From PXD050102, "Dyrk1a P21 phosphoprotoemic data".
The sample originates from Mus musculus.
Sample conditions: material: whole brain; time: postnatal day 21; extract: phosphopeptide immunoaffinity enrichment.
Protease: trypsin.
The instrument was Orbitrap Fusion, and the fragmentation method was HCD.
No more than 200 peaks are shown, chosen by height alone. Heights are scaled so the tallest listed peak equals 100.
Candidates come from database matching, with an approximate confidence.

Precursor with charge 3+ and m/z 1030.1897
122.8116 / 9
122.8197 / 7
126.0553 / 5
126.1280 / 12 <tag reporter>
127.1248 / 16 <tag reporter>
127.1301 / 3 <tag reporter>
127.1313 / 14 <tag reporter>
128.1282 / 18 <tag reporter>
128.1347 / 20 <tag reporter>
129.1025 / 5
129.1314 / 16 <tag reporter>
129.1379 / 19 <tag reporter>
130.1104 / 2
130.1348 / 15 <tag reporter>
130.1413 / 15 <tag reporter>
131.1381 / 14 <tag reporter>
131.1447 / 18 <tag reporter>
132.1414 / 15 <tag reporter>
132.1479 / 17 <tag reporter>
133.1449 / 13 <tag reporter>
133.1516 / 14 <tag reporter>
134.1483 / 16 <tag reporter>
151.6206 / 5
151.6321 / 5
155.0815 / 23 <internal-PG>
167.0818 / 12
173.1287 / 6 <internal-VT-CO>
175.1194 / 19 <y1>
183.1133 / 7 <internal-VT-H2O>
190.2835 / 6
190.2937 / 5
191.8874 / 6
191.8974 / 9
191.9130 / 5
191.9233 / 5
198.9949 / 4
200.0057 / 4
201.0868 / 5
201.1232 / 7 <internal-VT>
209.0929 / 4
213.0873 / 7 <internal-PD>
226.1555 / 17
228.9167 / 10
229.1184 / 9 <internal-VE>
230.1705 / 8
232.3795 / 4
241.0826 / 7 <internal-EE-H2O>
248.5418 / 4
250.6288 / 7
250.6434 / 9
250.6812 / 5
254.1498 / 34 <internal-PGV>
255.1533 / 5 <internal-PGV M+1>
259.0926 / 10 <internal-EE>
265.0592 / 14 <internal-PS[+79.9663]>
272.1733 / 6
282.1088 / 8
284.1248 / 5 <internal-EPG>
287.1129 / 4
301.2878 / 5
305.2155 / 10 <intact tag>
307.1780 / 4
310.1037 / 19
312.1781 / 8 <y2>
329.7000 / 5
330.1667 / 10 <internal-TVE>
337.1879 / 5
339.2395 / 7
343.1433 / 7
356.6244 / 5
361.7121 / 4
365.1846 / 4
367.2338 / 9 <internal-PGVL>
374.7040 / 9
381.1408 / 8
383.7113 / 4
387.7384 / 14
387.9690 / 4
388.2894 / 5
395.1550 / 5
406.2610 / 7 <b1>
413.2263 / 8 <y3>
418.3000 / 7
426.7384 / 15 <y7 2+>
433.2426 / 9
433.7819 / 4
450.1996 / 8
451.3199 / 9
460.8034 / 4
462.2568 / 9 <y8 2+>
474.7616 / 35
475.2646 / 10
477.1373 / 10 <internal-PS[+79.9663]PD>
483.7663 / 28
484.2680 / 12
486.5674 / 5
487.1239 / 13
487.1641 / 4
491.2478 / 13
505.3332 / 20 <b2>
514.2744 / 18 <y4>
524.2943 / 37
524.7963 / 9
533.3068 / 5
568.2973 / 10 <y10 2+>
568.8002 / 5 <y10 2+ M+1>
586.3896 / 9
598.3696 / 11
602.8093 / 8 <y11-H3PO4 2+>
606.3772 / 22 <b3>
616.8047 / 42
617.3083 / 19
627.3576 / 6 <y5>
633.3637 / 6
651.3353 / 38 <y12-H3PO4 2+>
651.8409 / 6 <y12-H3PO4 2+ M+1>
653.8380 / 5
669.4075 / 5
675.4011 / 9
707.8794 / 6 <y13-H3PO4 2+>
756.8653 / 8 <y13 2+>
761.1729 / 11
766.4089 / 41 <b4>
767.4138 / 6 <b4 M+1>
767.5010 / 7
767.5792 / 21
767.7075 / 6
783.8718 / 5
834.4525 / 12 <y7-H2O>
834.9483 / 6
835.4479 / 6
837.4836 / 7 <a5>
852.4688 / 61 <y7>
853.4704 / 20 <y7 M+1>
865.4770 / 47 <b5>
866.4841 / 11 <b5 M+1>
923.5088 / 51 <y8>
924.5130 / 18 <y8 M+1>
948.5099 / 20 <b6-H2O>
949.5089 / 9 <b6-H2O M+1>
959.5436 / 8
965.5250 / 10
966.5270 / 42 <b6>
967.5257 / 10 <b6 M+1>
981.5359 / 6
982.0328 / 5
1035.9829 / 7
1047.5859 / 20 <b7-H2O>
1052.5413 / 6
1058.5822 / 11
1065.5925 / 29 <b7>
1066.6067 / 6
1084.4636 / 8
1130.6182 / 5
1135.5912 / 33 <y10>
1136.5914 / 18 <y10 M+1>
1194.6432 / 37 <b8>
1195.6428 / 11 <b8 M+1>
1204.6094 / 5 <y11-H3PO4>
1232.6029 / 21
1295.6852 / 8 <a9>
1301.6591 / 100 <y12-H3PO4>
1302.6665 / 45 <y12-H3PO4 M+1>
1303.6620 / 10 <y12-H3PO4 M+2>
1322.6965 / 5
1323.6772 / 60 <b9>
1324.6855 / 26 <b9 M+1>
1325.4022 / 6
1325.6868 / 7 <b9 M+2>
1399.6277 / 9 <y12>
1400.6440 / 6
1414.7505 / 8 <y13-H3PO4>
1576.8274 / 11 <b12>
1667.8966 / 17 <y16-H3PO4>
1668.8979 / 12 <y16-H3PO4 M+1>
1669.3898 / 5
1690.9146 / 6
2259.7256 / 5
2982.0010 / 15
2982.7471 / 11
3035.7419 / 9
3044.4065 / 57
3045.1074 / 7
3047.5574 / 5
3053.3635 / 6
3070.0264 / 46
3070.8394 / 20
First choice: [+304.2071]-TVTC[+57.0215]VTVEEPGVLPS[+79.9663]PDAPQITTHR
Confidence: secure
Competing matches: nothing close
Modified residues: a TMTpro tag on the N-terminus, carbamidomethylation on C4 and phosphorylation on S15; Precursor mass error: +6.5 ppm; Intensity explained: 60%; Bonds covered: 19 of 24; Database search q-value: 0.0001; Protein: PHD and RING finger domain-containing protein 1 (Phrf1, A6H619); Protein's organism: Mus musculus; Stretches of unproven order: P10-V12, P14-S15, P16-D17, P19-Q20